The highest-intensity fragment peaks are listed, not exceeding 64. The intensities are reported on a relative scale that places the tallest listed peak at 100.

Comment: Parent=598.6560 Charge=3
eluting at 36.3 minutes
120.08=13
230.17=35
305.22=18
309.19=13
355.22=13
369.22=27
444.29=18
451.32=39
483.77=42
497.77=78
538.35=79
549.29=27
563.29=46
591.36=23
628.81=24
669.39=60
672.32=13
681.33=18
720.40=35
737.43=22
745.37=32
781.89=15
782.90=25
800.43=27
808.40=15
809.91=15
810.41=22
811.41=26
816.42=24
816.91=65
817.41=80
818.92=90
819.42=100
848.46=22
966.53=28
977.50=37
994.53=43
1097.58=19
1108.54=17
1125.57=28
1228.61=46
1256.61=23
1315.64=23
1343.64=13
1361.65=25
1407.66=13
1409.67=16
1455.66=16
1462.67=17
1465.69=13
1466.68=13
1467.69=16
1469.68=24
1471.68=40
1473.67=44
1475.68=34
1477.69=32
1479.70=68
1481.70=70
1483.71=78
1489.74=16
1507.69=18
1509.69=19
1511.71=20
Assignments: y1 (451.32) | y2 (538.35) | y3 (669.39) | y4 (800.43) | b3 (737.43) | b3^2 (369.22) | b5 (994.53) | b5^2 (497.77) | b6 (1125.57) | b6^2 (563.29) | b7 (1256.61) | b7^2 (628.81) | b8 (1343.64) | b8^2 (672.32) | y8-H2O (1315.64) | b2-NH3 (591.36) | b3-NH3 (720.40) | b4-NH3 (848.46) | b5-NH3 (977.50) | b6-NH3 (1108.54) | a5 (966.53) | a6 (1097.58) | a7 (1228.61) | Imm-F (120.08) | intact tag (305.22)
Proposed peptide: [TMTpro]-RFEQEMMSK[TMTpro] [firm, 99%]
PTMs: a TMTpro tag on the N-terminus and a TMTpro tag on K9
Intensity explained: 39%
Bond coverage: 5 of 8
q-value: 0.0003
Source protein: STE20-like serine/threonine-protein kinase (SLK, Q9H2G2)
Observed mass: 1792.946 Da
Order not shown by the fragments: R1-E3, Q4-E5

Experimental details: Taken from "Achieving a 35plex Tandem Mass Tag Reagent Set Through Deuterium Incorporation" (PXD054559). Biological source: Homo sapiens. Conditions of this sample: material: cells. Enzymatic digestion was performed using trypsin. Fragmentation used: HCD.